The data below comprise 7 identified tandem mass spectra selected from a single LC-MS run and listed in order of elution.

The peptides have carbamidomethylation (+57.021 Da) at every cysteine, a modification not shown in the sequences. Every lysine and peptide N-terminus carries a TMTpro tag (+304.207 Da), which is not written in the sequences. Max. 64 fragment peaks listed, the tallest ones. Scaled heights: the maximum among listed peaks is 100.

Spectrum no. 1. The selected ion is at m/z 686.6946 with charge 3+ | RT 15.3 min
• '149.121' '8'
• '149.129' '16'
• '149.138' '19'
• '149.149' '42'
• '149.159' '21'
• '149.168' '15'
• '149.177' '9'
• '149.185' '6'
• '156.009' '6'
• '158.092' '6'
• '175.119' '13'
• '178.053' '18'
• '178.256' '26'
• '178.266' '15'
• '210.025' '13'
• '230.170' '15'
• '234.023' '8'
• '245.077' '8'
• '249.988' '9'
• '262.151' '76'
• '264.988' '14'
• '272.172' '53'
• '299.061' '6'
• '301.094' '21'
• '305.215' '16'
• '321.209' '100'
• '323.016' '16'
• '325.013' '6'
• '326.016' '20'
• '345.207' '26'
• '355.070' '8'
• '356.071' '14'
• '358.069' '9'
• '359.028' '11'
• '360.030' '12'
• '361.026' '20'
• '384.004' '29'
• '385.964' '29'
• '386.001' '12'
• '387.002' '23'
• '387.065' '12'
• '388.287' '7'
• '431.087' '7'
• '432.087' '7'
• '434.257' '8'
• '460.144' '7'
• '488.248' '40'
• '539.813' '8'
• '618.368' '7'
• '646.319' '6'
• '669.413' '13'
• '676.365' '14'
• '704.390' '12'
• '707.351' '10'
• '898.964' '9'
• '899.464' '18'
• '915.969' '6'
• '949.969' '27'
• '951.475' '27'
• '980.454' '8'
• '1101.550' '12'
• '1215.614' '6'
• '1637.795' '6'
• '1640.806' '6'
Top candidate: EASDGTDKAPTDSR [0.90]
What each peak is: 262.151 is y2, 899.464 is b12++ 13C, 305.215 is intact tag, 676.365 is y10++, 175.119 is y1, 707.351 is b4, 898.964 is b12++, 980.454 is b7, 434.257 is b1, 539.813 is y7++, 158.092 is y1-NH3, 646.319 is y6

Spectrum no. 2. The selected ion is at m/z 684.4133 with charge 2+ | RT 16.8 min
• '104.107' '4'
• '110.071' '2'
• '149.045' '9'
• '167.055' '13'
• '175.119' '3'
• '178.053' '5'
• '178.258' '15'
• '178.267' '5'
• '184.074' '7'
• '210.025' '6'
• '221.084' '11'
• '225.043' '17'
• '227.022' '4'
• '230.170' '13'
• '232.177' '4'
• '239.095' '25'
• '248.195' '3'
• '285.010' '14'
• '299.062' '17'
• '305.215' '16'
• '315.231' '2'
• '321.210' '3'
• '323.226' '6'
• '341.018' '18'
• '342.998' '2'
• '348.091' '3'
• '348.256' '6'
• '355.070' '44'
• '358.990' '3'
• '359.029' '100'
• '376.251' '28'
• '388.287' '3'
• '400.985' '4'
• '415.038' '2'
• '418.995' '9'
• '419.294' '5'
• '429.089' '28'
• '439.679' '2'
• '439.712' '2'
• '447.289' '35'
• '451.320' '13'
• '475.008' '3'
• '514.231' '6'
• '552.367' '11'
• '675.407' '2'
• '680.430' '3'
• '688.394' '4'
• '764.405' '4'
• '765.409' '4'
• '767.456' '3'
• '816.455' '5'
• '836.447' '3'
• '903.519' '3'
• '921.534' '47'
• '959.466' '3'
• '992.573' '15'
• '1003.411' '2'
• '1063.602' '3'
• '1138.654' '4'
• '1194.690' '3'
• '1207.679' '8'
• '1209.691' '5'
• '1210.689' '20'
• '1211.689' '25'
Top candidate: AAPGSQTK [0.99]
What each peak is: 921.534 is y6, 447.289 is b2, 376.251 is b1, 305.215 is intact tag, 992.573 is y7, 451.320 is y1, 552.367 is y2, 348.256 is a1, 816.455 is b6, 419.294 is a2, 688.394 is b5, 767.456 is y4, 903.519 is y6-H2O, 680.430 is y3, 675.407 is precursor-H2O++

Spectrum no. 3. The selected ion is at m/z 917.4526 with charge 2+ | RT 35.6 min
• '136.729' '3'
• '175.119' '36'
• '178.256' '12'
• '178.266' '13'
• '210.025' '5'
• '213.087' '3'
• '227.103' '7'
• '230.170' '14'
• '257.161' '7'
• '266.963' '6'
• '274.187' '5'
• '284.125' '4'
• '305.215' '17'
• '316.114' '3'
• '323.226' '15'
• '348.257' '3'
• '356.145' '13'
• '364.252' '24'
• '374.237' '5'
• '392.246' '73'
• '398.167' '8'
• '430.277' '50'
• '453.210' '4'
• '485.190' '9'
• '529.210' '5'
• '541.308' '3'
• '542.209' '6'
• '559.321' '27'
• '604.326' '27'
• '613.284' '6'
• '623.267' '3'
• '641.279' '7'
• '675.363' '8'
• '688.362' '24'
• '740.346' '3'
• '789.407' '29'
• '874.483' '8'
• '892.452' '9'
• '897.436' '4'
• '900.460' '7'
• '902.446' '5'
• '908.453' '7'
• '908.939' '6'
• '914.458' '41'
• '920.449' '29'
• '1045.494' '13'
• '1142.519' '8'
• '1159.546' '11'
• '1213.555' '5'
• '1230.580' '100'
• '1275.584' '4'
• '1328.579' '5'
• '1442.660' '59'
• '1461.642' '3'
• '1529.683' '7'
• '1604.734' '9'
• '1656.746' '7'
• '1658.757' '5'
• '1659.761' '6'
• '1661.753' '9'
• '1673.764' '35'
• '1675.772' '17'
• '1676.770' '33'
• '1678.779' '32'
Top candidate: SPDANMPEEEGVVR [0.99]
What each peak is: 1230.580 is y11, 392.246 is b1, 1442.660 is y13, 430.277 is y4, 914.458 is y8, 175.119 is y1, 789.407 is b5, 920.449 is b6, 559.321 is y5, 604.326 is b3, 364.252 is a1, 688.362 is y6, 305.215 is intact tag, 356.145 is int. PEE, 1045.494 is y9, 1159.546 is y10, 485.190 is int. PEEE, 892.452 is a6, 1142.519 is y10-NH3, 398.167 is int. PDAN, 675.363 is b4, 227.103 is int. PE, 641.279 is int. PEEEGV, 908.453 is precursor-H2O++, 257.161 is y2-NH3, 542.209 is int. PEEEG, 908.939 is precursor-NH3++, 529.210 is int. PDANM, 1213.555 is y11-NH3, 274.187 is y2, 1328.579 is y12-NH3, 284.125 is int. PDA, 897.436 is y8-NH3, 1275.584 is b9, 1461.642 is b11, 316.114 is int. EEG, 213.087 is int. PD, 541.308 is y5-H2O

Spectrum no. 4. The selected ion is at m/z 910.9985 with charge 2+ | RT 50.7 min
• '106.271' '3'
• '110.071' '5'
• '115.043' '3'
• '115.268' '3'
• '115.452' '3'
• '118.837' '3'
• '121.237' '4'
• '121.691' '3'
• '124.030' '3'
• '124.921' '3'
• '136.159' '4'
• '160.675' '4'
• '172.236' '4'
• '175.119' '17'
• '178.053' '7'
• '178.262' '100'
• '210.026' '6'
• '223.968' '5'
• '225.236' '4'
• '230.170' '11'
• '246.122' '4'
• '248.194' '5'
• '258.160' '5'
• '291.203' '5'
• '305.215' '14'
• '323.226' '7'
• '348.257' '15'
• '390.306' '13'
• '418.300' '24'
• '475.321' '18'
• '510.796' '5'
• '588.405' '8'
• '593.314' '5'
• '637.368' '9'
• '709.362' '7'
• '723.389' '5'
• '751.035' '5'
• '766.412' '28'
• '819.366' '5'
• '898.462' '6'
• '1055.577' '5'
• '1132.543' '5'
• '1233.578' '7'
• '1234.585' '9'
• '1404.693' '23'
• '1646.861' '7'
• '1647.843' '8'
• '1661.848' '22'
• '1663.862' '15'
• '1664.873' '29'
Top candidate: IGITNHDEYSLVR [0.99]
What each peak is: 766.412 is y6, 418.300 is b1, 475.321 is b2, 175.119 is y1, 305.215 is intact tag, 390.306 is a1, 1234.585 is y10 13C, 637.368 is y5, 588.405 is b3, 1646.861 is b12, 1233.578 is y10, 1132.543 is y9, 110.071 is imm(H), 1055.577 is b7

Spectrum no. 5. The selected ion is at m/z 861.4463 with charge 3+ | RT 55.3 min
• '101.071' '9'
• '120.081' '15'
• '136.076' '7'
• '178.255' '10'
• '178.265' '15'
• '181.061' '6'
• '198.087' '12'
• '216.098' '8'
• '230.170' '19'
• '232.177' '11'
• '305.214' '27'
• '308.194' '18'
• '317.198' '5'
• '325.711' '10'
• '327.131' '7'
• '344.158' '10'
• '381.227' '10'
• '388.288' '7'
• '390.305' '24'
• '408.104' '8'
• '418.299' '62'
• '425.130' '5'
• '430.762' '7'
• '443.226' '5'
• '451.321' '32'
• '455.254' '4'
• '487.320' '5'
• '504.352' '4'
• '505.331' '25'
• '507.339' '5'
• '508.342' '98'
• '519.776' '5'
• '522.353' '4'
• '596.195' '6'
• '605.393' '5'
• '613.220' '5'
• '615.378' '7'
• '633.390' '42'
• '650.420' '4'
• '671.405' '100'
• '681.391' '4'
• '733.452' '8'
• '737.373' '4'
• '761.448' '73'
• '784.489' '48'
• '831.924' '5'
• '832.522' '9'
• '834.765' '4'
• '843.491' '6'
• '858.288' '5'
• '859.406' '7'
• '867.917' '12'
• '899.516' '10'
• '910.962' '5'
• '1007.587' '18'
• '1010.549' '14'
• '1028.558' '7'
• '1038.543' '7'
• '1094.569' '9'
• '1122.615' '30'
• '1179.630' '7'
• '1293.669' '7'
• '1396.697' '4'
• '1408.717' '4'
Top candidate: ISQQVFDGNNM[+15.9949]EDIYGK [0.90]
What each peak is: 671.405 is y3, 508.342 is y2, 761.448 is b4, 418.299 is b1, 784.489 is y4, 633.390 is b3, 451.321 is y1, 1122.615 is b7, 305.214 is intact tag, 505.331 is b2, 390.305 is a1, 1007.587 is b6, 120.081 is imm(F), 1010.549 is y6-H2O, 198.087 is int. SQ-H2O, 344.158 is int. SQQ, 899.516 is y5, 101.071 is imm(Q), 733.452 is a4, 216.098 is int. SQ, 1028.558 is y6, 136.076 is imm(Y), 615.378 is b3-H2O, 1179.630 is b8, 1293.669 is b9, 843.491 is b5-NH3, 605.393 is a3, 487.320 is b2-H2O, 443.226 is int. SQQV, 1396.697 is y10-CH4SO

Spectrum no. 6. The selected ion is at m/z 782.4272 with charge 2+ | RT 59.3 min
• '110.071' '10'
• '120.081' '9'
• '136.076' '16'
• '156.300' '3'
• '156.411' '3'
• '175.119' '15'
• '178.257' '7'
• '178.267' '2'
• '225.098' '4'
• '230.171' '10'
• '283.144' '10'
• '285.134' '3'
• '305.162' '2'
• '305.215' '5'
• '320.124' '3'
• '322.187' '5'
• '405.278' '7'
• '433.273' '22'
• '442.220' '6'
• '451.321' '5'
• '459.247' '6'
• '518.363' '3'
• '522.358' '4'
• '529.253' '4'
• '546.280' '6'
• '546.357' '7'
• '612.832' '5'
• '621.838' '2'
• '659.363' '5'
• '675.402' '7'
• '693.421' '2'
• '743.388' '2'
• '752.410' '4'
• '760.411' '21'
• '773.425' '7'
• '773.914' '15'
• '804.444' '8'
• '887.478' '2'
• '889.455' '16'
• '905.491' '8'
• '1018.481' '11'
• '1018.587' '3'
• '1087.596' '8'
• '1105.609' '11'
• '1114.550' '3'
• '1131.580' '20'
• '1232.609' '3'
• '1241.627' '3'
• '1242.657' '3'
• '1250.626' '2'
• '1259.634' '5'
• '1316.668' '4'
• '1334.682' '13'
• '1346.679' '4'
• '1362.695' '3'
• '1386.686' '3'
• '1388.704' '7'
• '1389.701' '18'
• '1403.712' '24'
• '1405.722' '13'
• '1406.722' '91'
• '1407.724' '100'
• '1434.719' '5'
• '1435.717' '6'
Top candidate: QIEETLSHFR [0.99]
What each peak is: 433.273 is b1, 760.411 is y6, 1131.580 is y9, 889.455 is y7, 175.119 is y1, 773.914 is precursor-NH3++, 1105.609 is b7, 110.071 is imm(H), 120.081 is imm(F), 804.444 is b4, 1087.596 is b7-H2O, 905.491 is b5, 675.402 is b3, 405.278 is a1, 773.425 is precursor-H2O++, 546.357 is b2, 459.247 is y3, 546.280 is y4, 442.220 is y3-NH3, 305.215 is intact tag, 659.363 is y5, 322.187 is y2, 612.832 is b8-H2O++, 529.253 is y4-NH3, 225.098 is int. SH, 285.134 is int. HF, 518.363 is a2, 1114.550 is y9-NH3, 1242.657 is b8, 305.162 is y2-NH3, 621.838 is b8++, 743.388 is y6-NH3, 887.478 is b5-H2O

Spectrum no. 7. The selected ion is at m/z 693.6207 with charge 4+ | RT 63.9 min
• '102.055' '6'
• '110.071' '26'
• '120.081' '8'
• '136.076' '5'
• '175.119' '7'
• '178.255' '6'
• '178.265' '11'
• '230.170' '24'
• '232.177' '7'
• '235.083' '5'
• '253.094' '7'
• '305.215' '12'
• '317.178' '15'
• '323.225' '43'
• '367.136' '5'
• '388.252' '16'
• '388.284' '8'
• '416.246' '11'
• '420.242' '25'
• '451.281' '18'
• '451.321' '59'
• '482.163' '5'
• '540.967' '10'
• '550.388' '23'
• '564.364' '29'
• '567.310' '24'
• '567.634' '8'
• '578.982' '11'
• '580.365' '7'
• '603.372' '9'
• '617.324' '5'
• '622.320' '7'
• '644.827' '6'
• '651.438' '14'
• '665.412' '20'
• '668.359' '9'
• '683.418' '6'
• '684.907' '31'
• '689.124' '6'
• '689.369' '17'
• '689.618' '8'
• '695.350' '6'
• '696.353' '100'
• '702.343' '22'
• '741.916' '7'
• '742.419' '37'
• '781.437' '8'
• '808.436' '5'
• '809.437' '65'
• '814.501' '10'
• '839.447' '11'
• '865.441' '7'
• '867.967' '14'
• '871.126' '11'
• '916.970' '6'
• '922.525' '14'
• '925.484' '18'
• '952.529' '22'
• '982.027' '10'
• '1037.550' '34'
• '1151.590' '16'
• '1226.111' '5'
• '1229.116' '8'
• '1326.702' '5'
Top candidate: DFYPLTFFTARGEDVQEK [0.90]
What each peak is: 451.321 is y1, 420.242 is b1, 567.310 is b2, 925.484 is b13++, 689.369 is precursor-NH3++++, 922.525 is y5, 305.215 is intact tag, 668.359 is y9++, 120.081 is imm(F), 689.618 is precursor-NH3++++ 13C, 580.365 is y2, 689.124 is precursor-H2O++++, 102.055 is imm(E), 916.970 is b13-NH3++, 136.076 is imm(Y)

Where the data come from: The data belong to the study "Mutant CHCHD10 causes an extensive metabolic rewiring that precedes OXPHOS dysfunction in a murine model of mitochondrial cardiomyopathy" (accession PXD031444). Derived from Mus musculus. Conditions of this sample: material: heart. Protease used: trypsin. Instrument: Orbitrap Fusion Lumos; fragmentation: HCD.